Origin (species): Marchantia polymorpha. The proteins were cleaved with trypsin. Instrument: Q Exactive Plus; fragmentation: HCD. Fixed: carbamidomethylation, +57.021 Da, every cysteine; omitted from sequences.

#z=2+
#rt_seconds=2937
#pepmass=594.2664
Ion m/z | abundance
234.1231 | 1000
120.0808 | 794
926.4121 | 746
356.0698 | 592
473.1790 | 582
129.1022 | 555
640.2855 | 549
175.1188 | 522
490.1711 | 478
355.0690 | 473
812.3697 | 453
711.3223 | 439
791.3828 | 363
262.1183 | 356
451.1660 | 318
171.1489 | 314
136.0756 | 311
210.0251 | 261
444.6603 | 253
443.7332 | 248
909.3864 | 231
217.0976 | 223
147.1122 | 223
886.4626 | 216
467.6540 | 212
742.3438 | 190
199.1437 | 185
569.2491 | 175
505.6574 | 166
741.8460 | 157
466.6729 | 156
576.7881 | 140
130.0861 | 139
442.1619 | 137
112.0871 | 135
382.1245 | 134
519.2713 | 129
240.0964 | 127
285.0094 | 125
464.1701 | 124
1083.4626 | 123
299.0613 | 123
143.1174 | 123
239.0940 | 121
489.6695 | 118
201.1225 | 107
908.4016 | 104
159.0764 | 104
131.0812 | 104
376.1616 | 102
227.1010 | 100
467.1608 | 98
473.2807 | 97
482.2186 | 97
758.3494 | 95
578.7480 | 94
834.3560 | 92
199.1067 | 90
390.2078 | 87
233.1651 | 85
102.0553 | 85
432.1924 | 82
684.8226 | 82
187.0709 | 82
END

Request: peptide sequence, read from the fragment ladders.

With m/z 594.2664 and charge 2+, the precursor has a neutral mass of 1186.518 Da.

Start at 19.018 (water plus a proton) and follow the y series from the C-terminus:
y1 175.1188: +156.1010 = R
y3 482.2186: +307.0998 = tentatively C(+57.02) + F, order unknown
y4 569.2491: +87.0305 = S
y5 640.2855: +71.0364 = A
y6 711.3223: +71.0368 = A
y7 812.3697: +101.0474 = T
y8 926.4121: +114.0424 = N
Last y ion to whole peptide (MH+): 261.11 = tentatively F + N, order unknown

b series, read from the N-terminus, beginning at a proton (1.007):
b2 262.1183: +261.1110 = tentatively F + N, order unknown
b3 376.1616: +114.0433 = N

The steps fix {261.1110}NTAAS{307.0998}R, where a mass stands for residues that they leave open.

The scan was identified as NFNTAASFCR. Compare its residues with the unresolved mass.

The gap of 261.1110 is NF, calculated 261.111.
The gap of 307.0998 is FC(+57.02), calculated 307.099.
Its calculated mass is 1186.519 Da, and the precursor gives 1186.518.

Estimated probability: 99%
Peak assignments: 234.1231 is a2, 120.0808 is imm. F, 926.4121 is y8, 640.2855 is y5, 175.1188 is y1, 812.3697 is y7, 711.3223 is y6, 262.1183 is b2, 909.3864 is y8-NH3, 569.2491 is y4, 112.0871 is imm. R-NH3, 908.4016 is y8-H2O, 376.1616 is b3, 482.2186 is y3